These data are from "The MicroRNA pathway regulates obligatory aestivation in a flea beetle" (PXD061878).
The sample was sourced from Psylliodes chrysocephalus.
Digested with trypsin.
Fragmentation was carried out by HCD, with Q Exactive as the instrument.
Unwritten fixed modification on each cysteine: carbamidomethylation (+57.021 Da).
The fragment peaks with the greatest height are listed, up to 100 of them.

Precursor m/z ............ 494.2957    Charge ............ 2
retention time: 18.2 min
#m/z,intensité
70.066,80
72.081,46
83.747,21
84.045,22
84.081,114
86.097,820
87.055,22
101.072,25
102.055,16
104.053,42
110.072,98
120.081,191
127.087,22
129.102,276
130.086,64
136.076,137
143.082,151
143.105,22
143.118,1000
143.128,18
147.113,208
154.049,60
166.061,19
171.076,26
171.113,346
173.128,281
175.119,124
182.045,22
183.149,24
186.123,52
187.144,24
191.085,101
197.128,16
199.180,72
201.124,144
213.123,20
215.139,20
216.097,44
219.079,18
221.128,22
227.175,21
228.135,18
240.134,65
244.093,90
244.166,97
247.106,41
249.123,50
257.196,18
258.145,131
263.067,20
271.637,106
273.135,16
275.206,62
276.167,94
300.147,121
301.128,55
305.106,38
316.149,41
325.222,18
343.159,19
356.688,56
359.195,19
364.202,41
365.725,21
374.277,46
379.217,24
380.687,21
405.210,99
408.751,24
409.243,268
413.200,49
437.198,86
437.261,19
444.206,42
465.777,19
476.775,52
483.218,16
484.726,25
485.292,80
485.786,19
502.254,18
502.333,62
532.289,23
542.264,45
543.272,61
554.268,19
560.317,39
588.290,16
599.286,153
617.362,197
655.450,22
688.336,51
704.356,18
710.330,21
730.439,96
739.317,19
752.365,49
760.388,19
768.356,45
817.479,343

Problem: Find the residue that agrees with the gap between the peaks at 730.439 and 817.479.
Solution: Observed difference: 87.040. Matching residue: serine (S). Residue mass: 87.032.

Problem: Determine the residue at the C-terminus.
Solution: Residue: lysine (K).

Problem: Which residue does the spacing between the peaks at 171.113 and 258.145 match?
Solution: The difference is 87.032, which corresponds to serine (S), residue mass 87.032.

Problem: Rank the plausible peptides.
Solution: GLSIDQVKK
Chance of being right: 0.99

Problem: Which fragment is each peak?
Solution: 72.081 (imm. V); 84.045 (imm. Q-NH3); 84.081 (imm. K-NH3); 86.097 (imm. L/I); 101.072 (imm. Q); 129.102 (y1-H2O); 130.086 (y1-NH3); 143.118 (a2); 147.113 (y1); 171.113 (b2); 173.128 (int(LS-CO)); 201.124 (int(LS)); 216.097 (int(DQ-CO)); 228.135 (int(QV)); 240.134 (b3-H2O); 244.093 (int(DQ)); 257.196 (y2-H2O); 258.145 (b3); 275.206 (y2); 316.149 (int(SID)); 343.159 (int(DQV)); 365.725 (y6 2+); 374.277 (y3); 409.243 (y7 2+); 444.206 (int(SIDQ)); 485.292 (precursor-H2O 2+); 485.786 (precursor-NH3 2+); 502.333 (y4); 617.362 (y5); 730.439 (y6); 817.479 (y7)

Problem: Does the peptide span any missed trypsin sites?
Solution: 1 altogether: after K8.

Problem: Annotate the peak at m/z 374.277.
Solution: That peak, m/z 374.277, is y3: the last 3 residues (VKK), charge 1+.

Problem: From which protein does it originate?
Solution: Calcium-transporting ATPase (PSYICH_LOCUS15424, A0A9P0DBF1), residues 23 to 31.